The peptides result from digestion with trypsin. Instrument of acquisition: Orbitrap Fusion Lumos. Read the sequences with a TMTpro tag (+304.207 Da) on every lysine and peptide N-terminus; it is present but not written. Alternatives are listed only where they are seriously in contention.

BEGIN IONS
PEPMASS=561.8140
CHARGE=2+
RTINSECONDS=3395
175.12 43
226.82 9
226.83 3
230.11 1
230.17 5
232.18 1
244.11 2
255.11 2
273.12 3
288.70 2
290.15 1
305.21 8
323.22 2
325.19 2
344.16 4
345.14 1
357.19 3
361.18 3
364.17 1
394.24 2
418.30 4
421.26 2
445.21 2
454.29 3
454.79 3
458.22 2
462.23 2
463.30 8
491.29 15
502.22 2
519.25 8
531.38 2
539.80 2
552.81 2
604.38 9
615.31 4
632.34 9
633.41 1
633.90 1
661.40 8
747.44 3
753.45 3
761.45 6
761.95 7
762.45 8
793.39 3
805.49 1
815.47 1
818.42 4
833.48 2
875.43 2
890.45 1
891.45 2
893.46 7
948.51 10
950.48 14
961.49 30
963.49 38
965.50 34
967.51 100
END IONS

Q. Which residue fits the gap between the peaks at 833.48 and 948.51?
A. The separation is 115.03, consistent with aspartate (D) at residue mass 115.03.

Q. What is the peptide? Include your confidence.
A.
#1 WLGTADR (99%)

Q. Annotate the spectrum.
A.
y(1): 175.12
internal-GTA: 230.11
y(2)-NH3: 273.12
y(2): 290.15
whole tag: 305.21
y(3)-NH3: 344.16
internal-GTAD: 345.14
y(3): 361.18
y(4)-NH3: 445.21
y(4): 462.23
a(1): 463.30
b(1): 491.29
y(5)-NH3: 502.22
y(5): 519.25
parent-H2O^2+: 552.81
b(2): 604.38
y(6)-NH3: 615.31
y(6): 632.34
a(3): 633.41
b(3): 661.40
b(4): 762.45
a(5): 805.49
b(5)-H2O: 815.47
b(5): 833.48
b(6): 948.51